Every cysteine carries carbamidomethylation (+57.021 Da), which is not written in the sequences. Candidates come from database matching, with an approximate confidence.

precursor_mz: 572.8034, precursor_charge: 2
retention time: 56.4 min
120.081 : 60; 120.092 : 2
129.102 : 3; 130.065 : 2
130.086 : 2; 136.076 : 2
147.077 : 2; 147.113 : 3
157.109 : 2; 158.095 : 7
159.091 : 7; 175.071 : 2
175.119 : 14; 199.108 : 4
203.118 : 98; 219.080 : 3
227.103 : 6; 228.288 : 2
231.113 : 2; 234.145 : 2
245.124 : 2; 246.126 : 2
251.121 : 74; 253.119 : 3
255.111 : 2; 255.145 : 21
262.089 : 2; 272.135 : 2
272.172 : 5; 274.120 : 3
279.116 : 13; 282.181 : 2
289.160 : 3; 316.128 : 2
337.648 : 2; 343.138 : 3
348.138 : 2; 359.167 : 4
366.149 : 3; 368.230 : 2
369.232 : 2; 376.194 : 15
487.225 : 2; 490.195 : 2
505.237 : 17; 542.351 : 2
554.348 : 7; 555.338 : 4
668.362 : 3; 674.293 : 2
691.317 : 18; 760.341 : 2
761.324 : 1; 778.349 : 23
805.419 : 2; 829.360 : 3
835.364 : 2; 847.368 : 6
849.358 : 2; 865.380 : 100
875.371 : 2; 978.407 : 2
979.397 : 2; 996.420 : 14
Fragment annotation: {"y1 +K": 147.11, "y2 +S": 234.15, "y6": 668.36, "y7 +H": 805.42, "b2 +PE": 227.10, "y1-H2O": 129.10, "y1-NH3": 130.09, "a2": 199.11, "Imm-F": 120.08}
First choice: PEIHSLSFSK, probability 0.55

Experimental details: Sample source (organism): Bombyx mori. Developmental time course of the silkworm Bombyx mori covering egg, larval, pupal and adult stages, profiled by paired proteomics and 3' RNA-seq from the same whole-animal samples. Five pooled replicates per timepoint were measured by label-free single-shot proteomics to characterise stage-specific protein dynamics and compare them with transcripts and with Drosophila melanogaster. Sample details: material: whole animal; time: egg, freshly laid (white); stage: egg. Digestion: trypsin. Note that the data were acquired on Orbitrap Exploris 480 with HCD fragmentation.